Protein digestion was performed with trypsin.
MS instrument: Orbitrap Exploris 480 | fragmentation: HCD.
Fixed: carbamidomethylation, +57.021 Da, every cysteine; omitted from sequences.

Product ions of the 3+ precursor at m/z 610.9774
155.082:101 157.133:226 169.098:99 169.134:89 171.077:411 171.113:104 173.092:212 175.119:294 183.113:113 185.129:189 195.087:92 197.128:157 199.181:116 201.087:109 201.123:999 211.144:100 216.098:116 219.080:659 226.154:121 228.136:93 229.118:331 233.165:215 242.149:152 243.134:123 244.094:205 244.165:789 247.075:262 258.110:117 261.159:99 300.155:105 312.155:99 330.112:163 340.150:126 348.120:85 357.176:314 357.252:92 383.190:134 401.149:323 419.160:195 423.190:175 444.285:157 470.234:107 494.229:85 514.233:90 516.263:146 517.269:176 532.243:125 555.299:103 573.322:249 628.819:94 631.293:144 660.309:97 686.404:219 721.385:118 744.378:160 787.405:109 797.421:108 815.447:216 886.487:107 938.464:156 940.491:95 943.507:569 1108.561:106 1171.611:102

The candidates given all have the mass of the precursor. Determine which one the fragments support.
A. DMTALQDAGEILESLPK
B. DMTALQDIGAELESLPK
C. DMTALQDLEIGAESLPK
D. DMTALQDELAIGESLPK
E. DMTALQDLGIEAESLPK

B, DMTALQDIGAELESLPK. Ion matches (b and y): 11 for A, 14 for B, 11 for C, 10 for D and 12 for E.

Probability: 99%
Annotation: 244.165 = y2 +PK | 357.252 = y3 +L | 444.285 = y4 +S | 573.322 = y5 +E | 686.404 = y6 +L | 815.447 = y7 +E | 886.487 = y8 +A | 943.507 = y9 +G | 1171.611 = y11 +DI | 247.075 = b2 +DM | 348.120 = b3 +T | 419.160 = b4 +A | 532.243 = b5 +L | 660.309 = b6 +Q | 226.154 = y2-H2O | 330.112 = b3-H2O | 401.149 = b4-H2O | 514.233 = b5-H2O | 219.080 = a2 | 242.149 = internal IGA | 258.110 = internal GAE | 357.176 = internal LQD
Further peaks fit a co-eluting peptide: DLAAQKPAGYYSQVLALFGLGHLDGHFR (5+), giving 175.119 = y1 | 229.118 = b2 | 300.155 = b3 | 516.263 = y4 | 631.293 = y5 | 744.378 = y6 | 938.464 = y8 | 1108.561 = y10